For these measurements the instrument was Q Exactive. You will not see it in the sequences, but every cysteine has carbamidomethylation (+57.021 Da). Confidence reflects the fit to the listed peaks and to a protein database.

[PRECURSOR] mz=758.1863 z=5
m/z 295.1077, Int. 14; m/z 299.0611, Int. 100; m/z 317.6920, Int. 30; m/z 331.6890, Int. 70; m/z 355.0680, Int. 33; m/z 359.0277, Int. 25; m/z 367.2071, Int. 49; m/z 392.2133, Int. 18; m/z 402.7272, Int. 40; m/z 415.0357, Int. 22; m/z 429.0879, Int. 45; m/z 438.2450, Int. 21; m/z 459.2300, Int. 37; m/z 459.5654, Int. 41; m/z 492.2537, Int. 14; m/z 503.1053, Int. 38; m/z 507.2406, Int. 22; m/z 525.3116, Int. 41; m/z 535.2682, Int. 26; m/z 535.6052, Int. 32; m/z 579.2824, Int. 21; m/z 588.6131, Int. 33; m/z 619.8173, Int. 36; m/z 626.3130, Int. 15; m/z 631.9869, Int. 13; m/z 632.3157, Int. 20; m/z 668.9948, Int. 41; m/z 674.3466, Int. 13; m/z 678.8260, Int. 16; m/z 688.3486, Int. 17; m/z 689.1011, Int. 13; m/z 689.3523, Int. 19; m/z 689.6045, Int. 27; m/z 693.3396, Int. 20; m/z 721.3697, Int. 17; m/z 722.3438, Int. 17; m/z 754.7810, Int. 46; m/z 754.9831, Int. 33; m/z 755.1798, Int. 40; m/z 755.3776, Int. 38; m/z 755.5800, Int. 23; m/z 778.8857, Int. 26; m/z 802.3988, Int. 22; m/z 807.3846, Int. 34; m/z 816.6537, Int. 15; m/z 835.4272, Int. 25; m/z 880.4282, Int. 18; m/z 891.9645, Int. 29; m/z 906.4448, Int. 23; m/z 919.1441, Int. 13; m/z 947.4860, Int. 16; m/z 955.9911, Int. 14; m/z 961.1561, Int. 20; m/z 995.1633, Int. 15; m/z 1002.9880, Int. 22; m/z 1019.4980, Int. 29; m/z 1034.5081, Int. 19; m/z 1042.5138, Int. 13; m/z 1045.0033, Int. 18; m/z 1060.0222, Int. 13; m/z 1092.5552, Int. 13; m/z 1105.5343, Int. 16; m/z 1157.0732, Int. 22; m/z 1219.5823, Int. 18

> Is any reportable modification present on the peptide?
None to report.

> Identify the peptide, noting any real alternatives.
1. GRTPLHAAAFTDHVECLQLLLSHNAQVNSVDSTGK: almost certain, 99%

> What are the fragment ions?
- y4, 392.2133
- y5, 507.2406
- y7, 693.3396
- y8, 807.3846
- y9, 906.4448
- y10, 1034.5081
- y11, 1105.5343
- y12, 1219.5823
- y13^2, 678.8260
- y14^2, 722.3438
- y15^2, 778.8857
- y16^2, 835.4272
- y17^2, 891.9645
- y18^2, 955.9911
- y20^2, 1092.5552
- y21^2, 1157.0732
- y27^3, 995.1633
- y29^3, 1042.5138
- b5, 525.3116
- b6^2, 331.6890
- b7^2, 367.2071
- b8^2, 402.7272
- b9^2, 438.2450
- b12^2, 619.8173
- b13^2, 688.3486
- b13^3, 459.2300
- b14^3, 492.2537
- b15^2, 802.3988
- b15^3, 535.2682
- b16^3, 588.6131
- b17^3, 626.3130
- b18^2, 1002.9880
- b18^3, 668.9948
- b26^3, 961.1561
- y18-17^2, 947.4860
- prec-17^5, 754.7810
- b13^3 isotope, 459.5654
- b15^3 isotope, 535.6052
- prec-17^5 isotope, 754.9831
- prec-17^5 2nd isotope, 755.1798
- prec-17^5 3rd isotope, 755.3776

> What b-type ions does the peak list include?
b5, b6, b7, b8, b9, b12, b13, b14, b15, b16, b17, b18 and b26.

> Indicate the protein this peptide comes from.
Serine/threonine-protein phosphatase 6 regulatory ankyrin repeat subunit A (ANKRD28, O15084), residues 823 to 857.